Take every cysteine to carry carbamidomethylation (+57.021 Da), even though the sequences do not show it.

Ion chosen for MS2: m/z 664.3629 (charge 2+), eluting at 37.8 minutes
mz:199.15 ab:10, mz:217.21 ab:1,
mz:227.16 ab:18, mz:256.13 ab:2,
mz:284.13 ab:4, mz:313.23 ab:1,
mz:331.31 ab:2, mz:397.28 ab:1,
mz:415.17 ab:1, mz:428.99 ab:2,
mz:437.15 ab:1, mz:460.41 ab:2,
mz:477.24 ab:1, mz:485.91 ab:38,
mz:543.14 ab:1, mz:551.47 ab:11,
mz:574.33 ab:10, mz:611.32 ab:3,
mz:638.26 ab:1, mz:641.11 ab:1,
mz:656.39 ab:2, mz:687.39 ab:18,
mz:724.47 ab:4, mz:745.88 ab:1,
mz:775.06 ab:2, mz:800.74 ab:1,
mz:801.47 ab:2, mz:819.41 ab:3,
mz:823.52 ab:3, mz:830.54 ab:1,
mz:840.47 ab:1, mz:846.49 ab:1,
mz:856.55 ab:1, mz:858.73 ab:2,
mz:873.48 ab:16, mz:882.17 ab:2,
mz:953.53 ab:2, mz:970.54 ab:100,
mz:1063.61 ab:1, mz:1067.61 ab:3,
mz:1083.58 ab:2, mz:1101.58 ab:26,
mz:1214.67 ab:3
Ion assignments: 970.54 -> y8+, 485.91 -> y8++, 1101.58 -> y9+, 227.16 -> b2+, 687.39 -> y6+, 873.48 -> y7+, 551.47 -> y9++, 199.15 -> a2+, 574.33 -> y5+, 1214.67 -> y10+, 256.13 -> y2-H2O+, 331.31 -> y3+
ID: ILMPWINEGVR, confident
PTMs: none
Chemical formula: C61H98N16O15S
Monoisotopic mass: 1326.7118 Da
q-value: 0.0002
Neutral mass: 1326.711 Da
Order not shown by the fragments: N7-E8, G9-R11

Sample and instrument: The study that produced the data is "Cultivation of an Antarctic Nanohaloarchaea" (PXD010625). Experimental condition: run type: fraction series; organism: Candidatus Nanohaloarchaeum antarcticus with Halorubrum lacusprofundi (enrichment co-culture); material: cells (whole cell protein extract); extract: SDS-PAGE gel slice, in-gel trypsin digest; fraction: gel slice below 52 kDa. The peptides come from proteins digested with trypsin. The mass spectrometer was Orbitrap Fusion Lumos. MS2 resolution: low (0.5 m/z tolerance).